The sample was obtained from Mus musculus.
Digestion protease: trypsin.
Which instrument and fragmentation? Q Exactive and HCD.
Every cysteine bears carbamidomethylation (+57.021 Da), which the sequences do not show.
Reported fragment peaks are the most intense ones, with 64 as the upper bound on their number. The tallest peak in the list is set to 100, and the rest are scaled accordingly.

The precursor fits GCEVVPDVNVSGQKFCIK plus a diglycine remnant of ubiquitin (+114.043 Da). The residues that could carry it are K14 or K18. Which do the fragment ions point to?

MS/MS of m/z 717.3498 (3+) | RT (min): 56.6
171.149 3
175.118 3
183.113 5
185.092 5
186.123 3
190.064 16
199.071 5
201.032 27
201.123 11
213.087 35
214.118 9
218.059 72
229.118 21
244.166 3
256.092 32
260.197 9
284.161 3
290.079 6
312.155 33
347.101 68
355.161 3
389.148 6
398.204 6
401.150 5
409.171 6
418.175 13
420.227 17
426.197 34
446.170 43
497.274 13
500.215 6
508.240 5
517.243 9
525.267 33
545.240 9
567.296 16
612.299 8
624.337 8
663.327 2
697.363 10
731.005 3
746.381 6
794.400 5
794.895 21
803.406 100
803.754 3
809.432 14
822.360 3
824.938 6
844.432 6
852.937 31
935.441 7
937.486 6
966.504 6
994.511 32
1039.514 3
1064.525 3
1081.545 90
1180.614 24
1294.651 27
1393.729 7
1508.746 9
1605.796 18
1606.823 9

There is a fit between y2 at 260.197, y3 at 420.227 and y4 at 567.296 and K14, and none between y2 at 260.197, y3 at 420.227 and y4 at 567.296 and K18. Assigned site K14: GCEVVPDVNVSGQK[+114.0429]FCIK.

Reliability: high, 99%
Fragment ions: 260.197 y2, 420.227 y3, 567.296 y4, 809.432 y5, 937.486 y6, 994.511 y7, 1081.545 y8, 1180.614 y9, 1294.651 y10, 1393.729 y11, 697.363 y11++, 1508.746 y12, 1605.796 y13, 803.406 y13++, 852.937 y14++, 218.059 b2, 347.101 b3, 446.170 b4, 545.240 b5, 1064.525 y8-NH3, 794.400 y13-H2O++, 794.895 y13-NH3++, 844.432 y14-NH3++, 190.064 a2, 418.175 a4, 517.243 a5, 185.092 int. PD-CO, 186.123 int. VN-CO, 201.123 int. EV-CO, 213.087 int. PD, 214.118 int. VN, 229.118 int. EV, 290.079 int. CE, 312.155 int. VPD, 389.148 int. CEV, 426.197 int. PDVN, 525.267 int. PDVNV, 612.299 int. PDVNVS, 663.327 int. K[+114.0429]FCI